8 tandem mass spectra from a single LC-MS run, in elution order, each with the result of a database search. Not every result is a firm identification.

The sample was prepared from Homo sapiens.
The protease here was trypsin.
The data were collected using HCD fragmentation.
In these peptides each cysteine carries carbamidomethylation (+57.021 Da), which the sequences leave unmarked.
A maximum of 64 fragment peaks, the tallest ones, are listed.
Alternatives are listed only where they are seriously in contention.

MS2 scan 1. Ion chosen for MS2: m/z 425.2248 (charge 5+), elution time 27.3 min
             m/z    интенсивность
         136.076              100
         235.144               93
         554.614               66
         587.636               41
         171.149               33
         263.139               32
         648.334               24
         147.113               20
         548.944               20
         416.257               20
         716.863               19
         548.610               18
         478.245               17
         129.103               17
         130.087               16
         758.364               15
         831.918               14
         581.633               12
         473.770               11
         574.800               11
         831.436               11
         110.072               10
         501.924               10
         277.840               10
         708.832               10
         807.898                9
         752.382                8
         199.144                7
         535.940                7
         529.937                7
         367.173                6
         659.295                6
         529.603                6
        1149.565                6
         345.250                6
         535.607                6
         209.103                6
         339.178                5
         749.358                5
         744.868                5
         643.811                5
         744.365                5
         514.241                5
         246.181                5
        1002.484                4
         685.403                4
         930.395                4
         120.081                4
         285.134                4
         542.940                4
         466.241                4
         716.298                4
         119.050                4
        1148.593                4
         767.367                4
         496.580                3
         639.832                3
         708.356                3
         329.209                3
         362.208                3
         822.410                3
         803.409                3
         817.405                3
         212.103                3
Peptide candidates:
* VYVVGTAHFSDDSKRDVVK: almost certain, 99%
Calculated mass: 2121.0855 Da
Matched intensity: 77%
Neutral mass: 2121.088 Da
Annotated peaks:
m/z 147.113: y1 +K
m/z 246.181: y2 +V
m/z 345.250: y3 +V
m/z 416.257: y7(2+)
m/z 277.840: y7(3+)
m/z 473.770: y8(2+) +D
m/z 1148.593: y10 +SD
m/z 574.800: y10(2+)
m/z 648.334: y11(2+) +F
m/z 716.863: y12(2+) +H
m/z 478.245: y12(3+)
m/z 752.382: y13(2+) +A
m/z 501.924: y13(3+)
m/z 535.607: y14(3+) +T
m/z 554.614: y15(3+) +G
m/z 587.636: y16(3+) +V
m/z 263.139: b2 +VY
m/z 362.208: b3 +V
m/z 831.918: b15(2+)
m/z 129.103: y1-H2O
m/z 130.087: y1-NH3
m/z 708.356: y12-NH3(2+)
m/z 822.410: y15-H2O(2+)
m/z 744.868: b14-H2O(2+)
m/z 235.144: a2
m/z 171.149: internal-VV-CO
m/z 199.144: internal-VV
m/z 209.103: internal-AH
m/z 285.134: internal-HF
m/z 367.173: internal-GTAH
m/z 110.072: Imm-H
m/z 120.081: Imm-F
m/z 136.076: Imm-Y
m/z 535.940: y14(3+) iso1

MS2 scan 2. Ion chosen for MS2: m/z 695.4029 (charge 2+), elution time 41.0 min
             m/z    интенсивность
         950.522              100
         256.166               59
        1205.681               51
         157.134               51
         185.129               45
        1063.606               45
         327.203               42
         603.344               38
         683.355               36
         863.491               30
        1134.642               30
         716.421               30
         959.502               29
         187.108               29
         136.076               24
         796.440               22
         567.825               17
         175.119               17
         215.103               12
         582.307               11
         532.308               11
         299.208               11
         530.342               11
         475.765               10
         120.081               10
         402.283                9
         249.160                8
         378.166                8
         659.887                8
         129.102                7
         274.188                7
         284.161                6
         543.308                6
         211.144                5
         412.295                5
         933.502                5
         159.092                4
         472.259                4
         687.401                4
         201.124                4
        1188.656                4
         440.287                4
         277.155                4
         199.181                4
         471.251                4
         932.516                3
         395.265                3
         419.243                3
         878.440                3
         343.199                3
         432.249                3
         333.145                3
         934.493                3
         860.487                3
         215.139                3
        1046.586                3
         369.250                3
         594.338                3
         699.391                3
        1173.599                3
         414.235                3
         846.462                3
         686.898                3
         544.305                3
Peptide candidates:
* AIAALSFWQKVR: almost certain, 99%
Calculated mass: 1388.7929 Da
Matched intensity: 73%
Neutral mass: 1388.791 Da
Annotated peaks:
m/z 175.119: y1 +R
m/z 274.188: y2 +V
m/z 402.283: y3 +K
m/z 530.342: y4 +Q
m/z 716.421: y5 +W
m/z 863.491: y6 +F
m/z 432.249: y6(2+)
m/z 950.522: y7 +S
m/z 475.765: y7(2+)
m/z 1063.606: y8 +L
m/z 532.308: y8(2+)
m/z 1134.642: y9 +A
m/z 567.825: y9(2+)
m/z 1205.681: y10 +A
m/z 603.344: y10(2+)
m/z 659.887: y11(2+) +I
m/z 185.129: b2 +AI
m/z 256.166: b3 +A
m/z 327.203: b4 +A
m/z 440.287: b5 +L
m/z 699.391: y5-NH3
m/z 846.462: y6-NH3
m/z 932.516: y7-H2O
m/z 933.502: y7-NH3
m/z 1046.586: y8-NH3
m/z 1188.656: y10-NH3
m/z 594.338: y10-H2O(2+)
m/z 157.134: a2
m/z 299.208: a4
m/z 412.295: a5
m/z 686.898: precursor-NH3(2+)
m/z 201.124: internal-LS
m/z 343.199: internal-AALS
m/z 369.250: internal-IAAL
m/z 120.081: Imm-F
m/z 159.092: Imm-W
m/z 687.401: precursor-NH3(2+) iso1

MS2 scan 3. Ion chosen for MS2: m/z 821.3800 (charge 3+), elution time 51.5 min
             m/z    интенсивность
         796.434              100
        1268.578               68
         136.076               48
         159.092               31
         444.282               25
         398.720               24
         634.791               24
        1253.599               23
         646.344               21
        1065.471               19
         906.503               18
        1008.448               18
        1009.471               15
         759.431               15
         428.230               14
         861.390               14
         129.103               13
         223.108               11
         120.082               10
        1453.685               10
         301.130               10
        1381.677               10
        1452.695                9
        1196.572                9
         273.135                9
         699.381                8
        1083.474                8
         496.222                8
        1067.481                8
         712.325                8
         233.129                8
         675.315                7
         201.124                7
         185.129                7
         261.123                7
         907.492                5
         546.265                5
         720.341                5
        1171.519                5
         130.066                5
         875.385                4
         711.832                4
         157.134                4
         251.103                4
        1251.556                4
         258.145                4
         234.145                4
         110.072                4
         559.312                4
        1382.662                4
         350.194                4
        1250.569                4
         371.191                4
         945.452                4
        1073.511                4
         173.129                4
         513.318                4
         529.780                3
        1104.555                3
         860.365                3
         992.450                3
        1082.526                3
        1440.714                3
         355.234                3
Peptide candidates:
* YSN[+0.9840]EDTLSVALPYFWEHFDK: about even, 55%
* YSNEDTLSVALPYFWEHFDK with an M+1 precursor: less likely, 30%
Neutral mass: 2461.118 Da
Annotated peaks for the first candidate:
m/z 546.265: y4
m/z 675.315: y5 +E
m/z 861.390: y6 +W
m/z 1008.448: y7 +F
m/z 1171.519: y8 +Y
m/z 1268.578: y9 +P
m/z 634.791: y9(2+)
m/z 1381.677: y10 +L
m/z 1452.695: y11 +A
m/z 251.103: b2 +YS
m/z 129.103: y1-H2O
m/z 496.222: y7-NH3(2+)
m/z 1250.569: y9-H2O
m/z 1251.556: y9-NH3
m/z 223.108: a2
m/z 258.145: internal-SVA
m/z 110.072: Imm-H
m/z 120.082: Imm-F
m/z 136.076: Imm-Y
m/z 159.092: Imm-W

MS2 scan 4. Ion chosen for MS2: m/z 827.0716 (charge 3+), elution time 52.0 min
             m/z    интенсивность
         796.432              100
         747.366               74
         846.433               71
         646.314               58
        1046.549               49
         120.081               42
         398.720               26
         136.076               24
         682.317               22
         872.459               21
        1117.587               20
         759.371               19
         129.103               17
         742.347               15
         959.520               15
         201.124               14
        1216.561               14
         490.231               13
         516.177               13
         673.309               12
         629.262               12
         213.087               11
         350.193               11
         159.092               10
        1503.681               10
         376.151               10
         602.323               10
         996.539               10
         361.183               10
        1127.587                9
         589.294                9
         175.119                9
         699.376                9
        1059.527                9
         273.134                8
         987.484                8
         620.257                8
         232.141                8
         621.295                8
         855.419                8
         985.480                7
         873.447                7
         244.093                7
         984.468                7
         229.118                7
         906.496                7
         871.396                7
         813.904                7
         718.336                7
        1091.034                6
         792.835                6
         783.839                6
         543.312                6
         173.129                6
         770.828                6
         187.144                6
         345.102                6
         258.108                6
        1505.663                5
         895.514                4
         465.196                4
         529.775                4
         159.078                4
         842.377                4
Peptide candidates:
* [+43.0058]-NAADMVLLDDNFASIVTGVEEGR: highly likely, 90%
Calculated mass: 2478.1697 Da
Matched intensity: 40%
Neutral mass: 2478.193 Da
Annotated peaks:
m/z 175.119: y1 +R
m/z 232.141: y2 +G
m/z 361.183: y3 +E
m/z 490.231: y4 +E
m/z 589.294: y5 +V
m/z 646.314: y6 +G
m/z 747.366: y7 +T
m/z 846.433: y8 +V
m/z 959.520: y9 +I
m/z 1046.549: y10 +S
m/z 1117.587: y11 +A
m/z 258.108: internal-AAD
m/z 345.102: internal-DDN
m/z 120.081: Imm-F

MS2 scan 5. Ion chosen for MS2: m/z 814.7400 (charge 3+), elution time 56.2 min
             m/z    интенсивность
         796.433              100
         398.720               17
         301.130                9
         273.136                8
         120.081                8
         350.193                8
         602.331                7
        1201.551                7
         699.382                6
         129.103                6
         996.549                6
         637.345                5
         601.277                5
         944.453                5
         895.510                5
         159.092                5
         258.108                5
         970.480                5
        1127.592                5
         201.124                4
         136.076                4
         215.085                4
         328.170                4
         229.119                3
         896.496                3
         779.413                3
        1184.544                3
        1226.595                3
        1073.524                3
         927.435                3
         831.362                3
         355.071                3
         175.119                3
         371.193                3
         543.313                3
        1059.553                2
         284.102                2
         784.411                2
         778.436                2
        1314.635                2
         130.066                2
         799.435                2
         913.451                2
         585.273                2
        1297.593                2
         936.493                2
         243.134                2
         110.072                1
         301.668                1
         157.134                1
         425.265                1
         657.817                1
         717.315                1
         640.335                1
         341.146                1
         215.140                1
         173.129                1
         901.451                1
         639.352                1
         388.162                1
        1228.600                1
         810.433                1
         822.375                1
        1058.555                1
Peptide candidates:
* NWSTDLNIQEIMTVPPPSVSGR with an M+1 precursor: highly likely, 90%
Calculated mass: 2440.2057 Da
Matched intensity: 70%
Neutral mass: 2441.198 Da (M+1 peak)
Annotated peaks:
m/z 175.119: y1 +R
m/z 602.331: y6
m/z 301.668: y6(2+)
m/z 699.382: y7 +P
m/z 350.193: y7(2+)
m/z 796.433: y8 +P
m/z 398.720: y8(2+)
m/z 895.510: y9 +V
m/z 996.549: y10 +T
m/z 1127.592: y11 +M
m/z 301.130: b2 +NW
m/z 388.162: b3 +S
m/z 717.315: b6 +TDL
m/z 831.362: b7 +N
m/z 944.453: b8 +I
m/z 1201.551: b10 +QE
m/z 1314.635: b11 +I
m/z 779.413: y8-NH3
m/z 284.102: b2-NH3
m/z 273.136: a2
m/z 173.129: internal-TV-CO
m/z 201.124: internal-TV
m/z 215.140: internal-EI-CO
m/z 229.119: internal-DL
m/z 243.134: internal-EI
m/z 258.108: internal-QE
m/z 371.193: internal-IQE
m/z 159.092: Imm-W

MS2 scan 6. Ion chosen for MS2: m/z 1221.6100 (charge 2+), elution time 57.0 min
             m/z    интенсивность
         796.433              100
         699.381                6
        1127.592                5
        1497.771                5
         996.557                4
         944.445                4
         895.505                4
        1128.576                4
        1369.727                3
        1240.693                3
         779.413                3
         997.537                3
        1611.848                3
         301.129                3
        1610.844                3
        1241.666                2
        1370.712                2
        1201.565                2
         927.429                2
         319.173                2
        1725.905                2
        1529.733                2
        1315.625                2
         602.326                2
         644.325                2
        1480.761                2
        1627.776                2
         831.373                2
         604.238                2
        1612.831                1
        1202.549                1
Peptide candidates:
* NWSTDLNIQEIMTVPPPSVSGR with an M+1 precursor: highly likely, 85%
Calculated mass: 2440.2057 Da
Matched intensity: 88%
Neutral mass: 2441.205 Da (M+1 peak)
Annotated peaks:
m/z 319.173: y3 +SGR
m/z 602.326: y6 +PSV
m/z 699.381: y7 +P
m/z 796.433: y8 +P
m/z 895.505: y9 +V
m/z 996.557: y10 +T
m/z 1127.592: y11 +M
m/z 1240.693: y12 +I
m/z 1369.727: y13 +E
m/z 1497.771: y14 +Q
m/z 1610.844: y15 +I
m/z 301.129: b2 +NW
m/z 604.238: b5 +STD
m/z 831.373: b7 +LN
m/z 944.445: b8 +I
m/z 1201.565: b10 +QE
m/z 779.413: y8-NH3
m/z 1480.761: y14-NH3
m/z 927.429: b8-NH3
m/z 1627.776: b14-H2O
m/z 1611.848: y15 iso1

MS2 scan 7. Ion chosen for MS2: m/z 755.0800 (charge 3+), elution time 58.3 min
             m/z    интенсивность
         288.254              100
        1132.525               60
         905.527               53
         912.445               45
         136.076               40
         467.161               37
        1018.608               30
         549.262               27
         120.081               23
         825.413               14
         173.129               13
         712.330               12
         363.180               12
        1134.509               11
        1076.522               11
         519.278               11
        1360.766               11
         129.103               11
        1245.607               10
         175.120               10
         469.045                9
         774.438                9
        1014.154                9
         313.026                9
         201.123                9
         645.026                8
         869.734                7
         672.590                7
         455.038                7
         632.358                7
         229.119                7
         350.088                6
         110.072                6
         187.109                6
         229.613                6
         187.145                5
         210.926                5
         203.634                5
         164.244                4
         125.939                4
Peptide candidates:
* LAVKAAFFGLLGYSLYWMGR: highly likely, 90%
Calculated mass: 2262.2024 Da
Matched intensity: 53%
Neutral mass: 2262.218 Da
Annotated peaks:
m/z 175.120: y1 +R
m/z 363.180: y3 +MG
m/z 549.262: y4 +W
m/z 712.330: y5 +Y
m/z 825.413: y6 +L
m/z 912.445: y7 +S
m/z 1132.525: y9 +GY
m/z 1245.607: y10 +L
m/z 905.527: b9
m/z 1018.608: b10 +L
m/z 173.129: internal-SL-CO
m/z 201.123: internal-SL
m/z 120.081: Imm-F
m/z 136.076: Imm-Y

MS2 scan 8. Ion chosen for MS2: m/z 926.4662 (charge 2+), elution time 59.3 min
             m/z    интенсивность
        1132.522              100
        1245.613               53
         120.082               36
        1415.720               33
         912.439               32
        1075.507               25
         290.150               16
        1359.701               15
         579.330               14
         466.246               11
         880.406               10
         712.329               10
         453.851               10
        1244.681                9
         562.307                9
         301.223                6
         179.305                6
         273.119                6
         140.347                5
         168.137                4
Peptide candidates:
* AAFFGLLGYSLYWMGR: highly likely, 90%
Calculated mass: 1850.9178 Da
Matched intensity: 74%
Neutral mass: 1850.918 Da
Annotated peaks:
m/z 712.329: y5
m/z 912.439: y7 +SL
m/z 1075.507: y8 +Y
m/z 1132.522: y9 +G
m/z 1245.613: y10 +L
m/z 1415.720: y12 +GL
m/z 290.150: b3 +AAF
m/z 120.082: Imm-F